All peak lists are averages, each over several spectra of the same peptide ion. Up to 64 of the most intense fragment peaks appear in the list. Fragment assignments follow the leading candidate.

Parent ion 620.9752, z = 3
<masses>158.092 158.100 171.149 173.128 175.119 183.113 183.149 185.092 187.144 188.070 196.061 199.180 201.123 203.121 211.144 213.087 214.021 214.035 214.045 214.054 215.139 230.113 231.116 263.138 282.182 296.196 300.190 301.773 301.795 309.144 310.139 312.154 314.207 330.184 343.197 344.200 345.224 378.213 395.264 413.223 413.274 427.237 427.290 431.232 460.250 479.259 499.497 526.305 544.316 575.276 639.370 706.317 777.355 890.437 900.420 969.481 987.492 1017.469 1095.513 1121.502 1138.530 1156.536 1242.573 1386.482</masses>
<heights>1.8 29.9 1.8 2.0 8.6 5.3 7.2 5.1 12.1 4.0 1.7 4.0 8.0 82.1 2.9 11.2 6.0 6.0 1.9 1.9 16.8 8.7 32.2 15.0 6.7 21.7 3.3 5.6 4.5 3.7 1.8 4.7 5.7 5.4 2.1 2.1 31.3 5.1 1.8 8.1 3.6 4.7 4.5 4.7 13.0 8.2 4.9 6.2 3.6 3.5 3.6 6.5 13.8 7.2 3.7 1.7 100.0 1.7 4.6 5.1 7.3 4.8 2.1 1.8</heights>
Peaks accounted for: y1 +R at 175.119, y3 +GL at 345.224, y4 +D at 460.250, y5 +D at 575.276, y6 +M at 706.317, y7 +A at 777.355, y8 +I at 890.437, y9 +P at 987.492, b2 +MV at 231.116, b3 +V at 330.184, b4 +T at 431.232, b5 +L at 544.316, y1-NH3 at 158.092, y9-H2O at 969.481, b4-H2O at 413.223, b5-H2O at 526.305, a2 at 203.121, int. VT-CO at 173.128, int. VT-H2O at 183.113, int. PI-CO at 183.149, int. TL-CO at 187.144, int. VT at 201.123, int. PI at 211.144, int. TL at 215.139, int. PIA at 282.182, int. VTL-H2O at 296.196, int. VVT at 300.190, int. VTL at 314.207, int. VVTL at 413.274, int. VTLI at 427.290
Match: MVVTLIH(+79.97)PIAMDDGLR
Estimated confidence: 0.99
Matched intensity: 70%
Order not shown by the fragments: M1-V2, I6-H7, G14-L15

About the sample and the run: The sample derives from Escherichia coli. Fragment ions were generated by HCD.